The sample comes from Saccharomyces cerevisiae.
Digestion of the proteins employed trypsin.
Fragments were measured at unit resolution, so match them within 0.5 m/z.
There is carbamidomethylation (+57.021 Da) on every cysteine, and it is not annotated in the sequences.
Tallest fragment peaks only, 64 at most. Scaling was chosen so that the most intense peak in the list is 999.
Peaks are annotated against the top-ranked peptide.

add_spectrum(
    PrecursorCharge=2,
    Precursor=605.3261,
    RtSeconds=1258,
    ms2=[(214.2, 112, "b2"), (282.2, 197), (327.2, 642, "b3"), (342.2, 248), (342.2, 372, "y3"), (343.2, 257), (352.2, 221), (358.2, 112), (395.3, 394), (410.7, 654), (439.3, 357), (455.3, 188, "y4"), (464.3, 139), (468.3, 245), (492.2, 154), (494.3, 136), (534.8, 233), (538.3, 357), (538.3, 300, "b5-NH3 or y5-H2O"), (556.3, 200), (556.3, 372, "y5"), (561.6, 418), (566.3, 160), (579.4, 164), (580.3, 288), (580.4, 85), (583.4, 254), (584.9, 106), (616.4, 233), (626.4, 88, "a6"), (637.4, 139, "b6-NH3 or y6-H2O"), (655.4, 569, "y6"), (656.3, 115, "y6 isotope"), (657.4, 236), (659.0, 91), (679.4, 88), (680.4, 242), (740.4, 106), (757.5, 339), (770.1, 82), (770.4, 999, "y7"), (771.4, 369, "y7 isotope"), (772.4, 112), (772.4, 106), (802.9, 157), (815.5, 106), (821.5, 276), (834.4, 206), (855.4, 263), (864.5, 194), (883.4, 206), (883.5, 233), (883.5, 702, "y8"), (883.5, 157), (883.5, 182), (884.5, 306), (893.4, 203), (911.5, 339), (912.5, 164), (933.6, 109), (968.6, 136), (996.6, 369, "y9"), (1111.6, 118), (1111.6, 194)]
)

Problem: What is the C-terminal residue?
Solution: D, that is, aspartate.

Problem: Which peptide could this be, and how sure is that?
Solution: VNILDVTLHAD
Confidence in the match: near certain, 99%
Close rivals: none

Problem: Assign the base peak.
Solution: For m/z 770.4, the assignment is y7: the last 7 residues (DVTLHAD), charge 1+.